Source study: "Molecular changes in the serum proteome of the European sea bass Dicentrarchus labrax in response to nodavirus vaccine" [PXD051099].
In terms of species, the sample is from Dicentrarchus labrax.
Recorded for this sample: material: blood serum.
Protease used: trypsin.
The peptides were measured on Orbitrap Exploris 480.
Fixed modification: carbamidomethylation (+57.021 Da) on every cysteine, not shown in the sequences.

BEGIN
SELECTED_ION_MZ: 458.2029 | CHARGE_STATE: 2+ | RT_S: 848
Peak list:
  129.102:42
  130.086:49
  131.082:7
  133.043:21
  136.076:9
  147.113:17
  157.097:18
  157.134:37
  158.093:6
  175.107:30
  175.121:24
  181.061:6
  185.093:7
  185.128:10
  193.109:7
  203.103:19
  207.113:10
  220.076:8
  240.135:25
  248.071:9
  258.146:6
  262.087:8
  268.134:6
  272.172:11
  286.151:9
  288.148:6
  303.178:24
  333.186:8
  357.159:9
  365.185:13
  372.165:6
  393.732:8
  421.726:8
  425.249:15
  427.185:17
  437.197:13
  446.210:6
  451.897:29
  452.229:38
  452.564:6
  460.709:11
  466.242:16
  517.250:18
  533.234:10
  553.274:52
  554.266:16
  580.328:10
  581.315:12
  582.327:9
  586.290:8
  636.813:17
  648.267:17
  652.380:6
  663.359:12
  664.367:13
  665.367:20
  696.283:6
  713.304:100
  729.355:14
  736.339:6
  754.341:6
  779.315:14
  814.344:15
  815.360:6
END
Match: TTCSYQR [99%]
Modifications: only the fixed ones; Explained intensity: 33%; Cleavages seen: 5 of 6; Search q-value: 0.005; Measured neutral mass: 914.391 Da; Stretches of unproven order: none
Assigned peaks: 133.043 is imm C(cam) | 136.076 is imm Y | 158.093 is y1-NH3 | 175.107 is a2 | 175.121 is y1 | 185.093 is b2-H2O | 203.103 is b2 | 268.134 is y4-H2O 2+ | 286.151 is y2-NH3 | 303.178 is y2 | 357.159 is y5 2+ | 466.242 is y3 | 553.274 is y4 | 696.283 is y5-NH3 | 713.304 is y5